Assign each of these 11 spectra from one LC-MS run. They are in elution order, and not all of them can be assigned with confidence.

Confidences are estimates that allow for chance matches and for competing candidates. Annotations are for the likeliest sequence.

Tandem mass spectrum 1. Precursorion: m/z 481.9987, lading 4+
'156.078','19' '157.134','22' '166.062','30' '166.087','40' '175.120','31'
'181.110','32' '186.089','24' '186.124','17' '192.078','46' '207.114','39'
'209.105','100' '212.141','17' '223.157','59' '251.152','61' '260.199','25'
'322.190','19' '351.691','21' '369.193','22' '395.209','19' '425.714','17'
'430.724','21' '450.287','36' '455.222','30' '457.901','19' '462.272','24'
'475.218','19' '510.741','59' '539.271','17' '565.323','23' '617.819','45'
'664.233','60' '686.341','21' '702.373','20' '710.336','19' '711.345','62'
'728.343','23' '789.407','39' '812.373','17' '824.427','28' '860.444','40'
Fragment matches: 450.29 (y3 +FRK); 565.32 (y4 +D); 702.37 (y5 +H); 351.69 (y5^2); 789.41 (y6 +S); 395.21 (y6^2); 860.44 (y7 +A); 430.72 (y7^2); 711.35 (y12^2)
Proposed peptide: VM[Oxidation]KQYGQNVASHDFRK picked at isotope +1
Probability: 85%
Next best: none

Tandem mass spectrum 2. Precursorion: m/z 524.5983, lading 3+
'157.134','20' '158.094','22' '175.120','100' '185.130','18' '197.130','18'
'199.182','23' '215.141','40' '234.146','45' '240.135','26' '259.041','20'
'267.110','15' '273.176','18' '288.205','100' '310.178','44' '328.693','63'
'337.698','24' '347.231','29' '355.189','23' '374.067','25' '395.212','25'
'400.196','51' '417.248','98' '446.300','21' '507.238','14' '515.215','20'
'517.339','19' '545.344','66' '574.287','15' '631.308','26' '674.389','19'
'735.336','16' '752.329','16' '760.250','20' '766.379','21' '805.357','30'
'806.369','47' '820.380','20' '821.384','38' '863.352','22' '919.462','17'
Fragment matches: 234.15 (y2 +SK); 347.23 (y3 +L); 446.30 (y4 +V); 517.34 (y5 +A); 752.33 (b6); 215.14 (a2)
Proposed peptide: IEHENESNTAVLSK picked at isotope +1
Probability: 90%
Next best: none

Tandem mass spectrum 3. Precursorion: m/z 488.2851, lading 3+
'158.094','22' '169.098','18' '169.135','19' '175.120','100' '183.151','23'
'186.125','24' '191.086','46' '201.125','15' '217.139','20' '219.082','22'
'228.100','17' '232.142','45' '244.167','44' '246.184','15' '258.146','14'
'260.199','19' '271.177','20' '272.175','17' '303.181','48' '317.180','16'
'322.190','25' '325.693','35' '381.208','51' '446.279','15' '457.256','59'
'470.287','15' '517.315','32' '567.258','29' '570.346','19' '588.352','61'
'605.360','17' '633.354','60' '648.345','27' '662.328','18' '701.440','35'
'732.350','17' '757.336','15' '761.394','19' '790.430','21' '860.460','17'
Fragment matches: 175.12 (y1 +R); 446.28 (y4 +TVA); 517.32 (y5 +A); 588.35 (y6 +A); 701.44 (y7 +L); 633.35 (b5); 317.18 (b5^2); 381.21 (b6^2 +Q); 158.09 (y1-17); 570.35 (y6-18); 605.36 (a5)
Proposed peptide: IREPHQLAATVAR picked at isotope +1
Probability: 99%
Next best: none

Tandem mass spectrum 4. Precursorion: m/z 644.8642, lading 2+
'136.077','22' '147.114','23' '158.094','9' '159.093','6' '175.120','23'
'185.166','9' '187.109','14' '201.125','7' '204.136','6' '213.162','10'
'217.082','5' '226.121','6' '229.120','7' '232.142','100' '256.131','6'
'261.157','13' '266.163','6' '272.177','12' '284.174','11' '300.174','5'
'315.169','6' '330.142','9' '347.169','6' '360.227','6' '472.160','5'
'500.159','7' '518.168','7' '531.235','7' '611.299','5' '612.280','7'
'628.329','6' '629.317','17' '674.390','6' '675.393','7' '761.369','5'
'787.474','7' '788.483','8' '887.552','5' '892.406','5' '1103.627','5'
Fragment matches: 147.11 (y1 +K); 261.16 (y2 +N); 360.23 (y3 +V); 674.39 (y6 +TNV); 787.47 (y7 +I); 256.13 (b2-18)
Proposed peptide: K[Carboxymethyl]SEVITNVVNK
Probability: 40%
Next best: none

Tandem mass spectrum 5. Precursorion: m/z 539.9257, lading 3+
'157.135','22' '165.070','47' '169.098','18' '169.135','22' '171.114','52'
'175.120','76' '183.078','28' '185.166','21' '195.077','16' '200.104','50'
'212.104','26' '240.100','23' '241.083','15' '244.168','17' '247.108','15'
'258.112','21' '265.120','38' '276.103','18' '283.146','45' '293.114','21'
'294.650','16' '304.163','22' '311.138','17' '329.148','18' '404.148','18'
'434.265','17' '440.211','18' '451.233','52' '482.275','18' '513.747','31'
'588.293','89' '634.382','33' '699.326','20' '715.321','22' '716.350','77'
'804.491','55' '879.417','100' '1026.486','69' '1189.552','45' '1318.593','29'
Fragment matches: 175.12 (y1 +R); 304.16 (y2 +E); 451.23 (y3 +F); 588.29 (y4 +H); 294.65 (y4^2); 716.35 (y5 +Q); 879.42 (y6 +Y); 440.21 (y6^2); 1026.49 (y7 +F); 513.75 (y7^2); 1189.55 (y8 +Y); 1318.59 (y9 +E); 171.11 (b2 +VA); 699.33 (y5-17); 715.32 (y10-17^2); 200.10 (internal AQ); 240.10 (internal QE-18); 258.11 (internal QE); 265.12 (internal EY-28); 293.11 (internal EY); 311.14 (internal AQE-18); 329.15 (internal AQE)
Proposed peptide: VAQEYFYQHFER picked at isotope +1
Probability: 99%
Next best: none

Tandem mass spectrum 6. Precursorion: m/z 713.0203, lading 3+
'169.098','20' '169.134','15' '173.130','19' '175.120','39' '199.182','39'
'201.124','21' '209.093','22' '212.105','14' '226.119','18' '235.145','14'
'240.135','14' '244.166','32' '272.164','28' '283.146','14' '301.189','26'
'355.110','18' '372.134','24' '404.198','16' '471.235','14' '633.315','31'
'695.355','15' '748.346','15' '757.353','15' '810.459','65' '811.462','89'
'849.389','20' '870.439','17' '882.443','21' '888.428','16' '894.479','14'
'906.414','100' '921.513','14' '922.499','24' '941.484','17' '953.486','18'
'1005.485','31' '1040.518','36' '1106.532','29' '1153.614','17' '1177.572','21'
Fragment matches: 175.12 (y1 +R); 633.32 (y5); 748.35 (y6 +D); 849.39 (y7 +T); 906.41 (y8 +G); 1005.49 (y9 +V); 1106.53 (y10 +T); 1177.57 (y11 +A); 226.12 (b2 +QP); 209.09 (b2-17); 757.35 (b7-18); 870.44 (b8-18); 941.48 (b9-18); 272.16 (internal ATV)
Proposed peptide: QPVYGETLAATVGTDGTHYR picked at isotope +1
Probability: 90%
Next best: none

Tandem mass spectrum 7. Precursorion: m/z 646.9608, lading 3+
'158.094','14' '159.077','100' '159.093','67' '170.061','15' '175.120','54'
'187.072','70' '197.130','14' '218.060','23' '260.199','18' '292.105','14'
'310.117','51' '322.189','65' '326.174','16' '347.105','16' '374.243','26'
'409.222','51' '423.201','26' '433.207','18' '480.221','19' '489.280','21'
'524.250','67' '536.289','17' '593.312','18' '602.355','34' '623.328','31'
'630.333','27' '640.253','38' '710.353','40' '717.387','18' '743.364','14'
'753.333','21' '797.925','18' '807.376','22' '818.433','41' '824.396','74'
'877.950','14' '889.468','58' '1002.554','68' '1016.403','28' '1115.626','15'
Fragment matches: 175.12 (y1 +R); 322.19 (y2 +F); 409.22 (y3 +S); 524.25 (y4 +D); 710.35 (y6 +SV); 824.40 (y7 +N); 1016.40 (b9); 158.09 (y1-17); 310.12 (internal GDH); 159.09 (W immonium)
Proposed peptide: WNGDHMAFGVNSVDSFR
Probability: 90%
Next best: none

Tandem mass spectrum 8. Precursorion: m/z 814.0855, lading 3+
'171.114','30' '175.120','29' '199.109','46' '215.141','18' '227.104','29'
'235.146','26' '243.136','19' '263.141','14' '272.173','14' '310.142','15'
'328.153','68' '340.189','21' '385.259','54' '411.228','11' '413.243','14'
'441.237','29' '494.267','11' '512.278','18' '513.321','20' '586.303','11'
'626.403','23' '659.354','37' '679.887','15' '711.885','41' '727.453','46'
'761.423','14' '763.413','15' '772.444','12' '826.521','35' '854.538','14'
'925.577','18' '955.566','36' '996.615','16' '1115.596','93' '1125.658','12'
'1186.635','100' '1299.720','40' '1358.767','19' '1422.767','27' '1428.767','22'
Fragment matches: 175.12 (y1 +R); 659.35 (y7); 772.44 (y8 +L); 1422.77 (y14); 711.89 (y14^2); 761.42 (y15^2 +V); 263.14 (b2 +VY); 1358.77 (y14-64); 679.89 (y14-64^2); 235.15 (a2)
Proposed peptide: VYNQDADIVPVVM[Oxidation]AHLPAGTSAR
Probability: 85%
Next best: none

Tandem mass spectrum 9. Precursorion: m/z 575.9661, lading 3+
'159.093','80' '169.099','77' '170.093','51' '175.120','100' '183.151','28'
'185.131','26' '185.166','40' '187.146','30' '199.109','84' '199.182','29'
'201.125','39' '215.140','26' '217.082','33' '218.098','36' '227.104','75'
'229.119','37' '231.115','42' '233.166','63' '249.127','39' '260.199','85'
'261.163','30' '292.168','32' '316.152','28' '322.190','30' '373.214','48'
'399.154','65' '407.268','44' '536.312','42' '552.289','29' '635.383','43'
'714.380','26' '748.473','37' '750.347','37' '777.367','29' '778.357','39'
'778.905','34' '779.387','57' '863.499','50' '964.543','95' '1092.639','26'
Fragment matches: 260.20 (y2 +LK); 407.27 (y3 +F); 536.31 (y4 +E); 635.38 (y5 +V); 748.47 (y6 +L); 863.50 (y7 +D); 964.54 (y8 +T); 1092.64 (y9 +K); 714.38 (y12^2 +GDY); 778.91 (y13^2 +E); 169.10 (b2 +AP); 399.15 (internal PEGD)
Proposed peptide: APEGDYKTDLVEFLK picked at isotope +1
Probability: 99%
Next best: none

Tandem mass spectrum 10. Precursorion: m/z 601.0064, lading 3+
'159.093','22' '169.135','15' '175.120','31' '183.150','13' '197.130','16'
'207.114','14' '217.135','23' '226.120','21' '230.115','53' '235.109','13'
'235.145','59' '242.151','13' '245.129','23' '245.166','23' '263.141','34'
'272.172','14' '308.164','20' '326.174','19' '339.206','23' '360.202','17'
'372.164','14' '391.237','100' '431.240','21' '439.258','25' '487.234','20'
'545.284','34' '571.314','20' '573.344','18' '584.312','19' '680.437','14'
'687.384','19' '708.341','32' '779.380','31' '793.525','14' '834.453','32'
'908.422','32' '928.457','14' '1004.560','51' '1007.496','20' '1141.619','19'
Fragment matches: 175.12 (y1 +R); 360.20 (y3 +GQ); 431.24 (y4 +A); 545.28 (y5 +N); 708.34 (y6 +Y); 779.38 (y7 +A); 908.42 (y8 +E); 1007.50 (y9 +V); 680.44 (b6); 793.53 (b7 +I); 308.16 (internal PVE-18); 326.17 (internal PVE); 439.26 (internal PVEL)
Proposed peptide: IKPVELIVEAYNAGQR picked at isotope +1
Probability: 90%
Next best: none

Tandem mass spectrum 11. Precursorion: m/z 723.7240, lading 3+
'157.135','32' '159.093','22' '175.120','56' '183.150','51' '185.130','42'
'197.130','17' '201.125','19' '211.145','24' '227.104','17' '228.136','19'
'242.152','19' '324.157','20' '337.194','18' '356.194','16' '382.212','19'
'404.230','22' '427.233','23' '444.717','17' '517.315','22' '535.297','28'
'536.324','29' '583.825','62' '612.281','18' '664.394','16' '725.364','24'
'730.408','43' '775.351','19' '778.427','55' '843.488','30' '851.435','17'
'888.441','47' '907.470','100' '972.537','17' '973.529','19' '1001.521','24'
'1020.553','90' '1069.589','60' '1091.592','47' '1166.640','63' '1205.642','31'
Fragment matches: 175.12 (y1 +R); 536.32 (y4 +FIT); 337.19 (y5^2 +H); 730.41 (y6 +G); 843.49 (y7 +I); 972.54 (y8 +E); 1069.59 (y9 +P); 535.30 (y9^2); 1166.64 (y10 +P); 583.83 (y10^2); 211.15 (b2 +LP); 725.36 (b6); 888.44 (b7 +Y); 444.72 (b7^2); 1001.52 (b8 +L); 183.15 (a2); 973.53 (a8); 227.10 (internal PE); 324.16 (internal PPE); 612.28 (internal PETFH); 775.35 (internal PETFHY)
Proposed peptide: LPETFHYLPPEIGHFITR picked at isotope +2
Probability: 99%
Next best: none

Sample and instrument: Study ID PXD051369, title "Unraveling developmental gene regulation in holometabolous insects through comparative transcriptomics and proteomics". Derived from Bombyx mori. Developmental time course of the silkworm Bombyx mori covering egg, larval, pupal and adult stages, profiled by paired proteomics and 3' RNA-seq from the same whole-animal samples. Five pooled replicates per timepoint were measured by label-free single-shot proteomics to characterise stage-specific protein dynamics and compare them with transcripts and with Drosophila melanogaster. Conditions of this sample: material: whole animal; time: egg, freshly laid (white); stage: egg. The proteins had been digested by trypsin. Instrument = Orbitrap Exploris 480; fragmentation = HCD.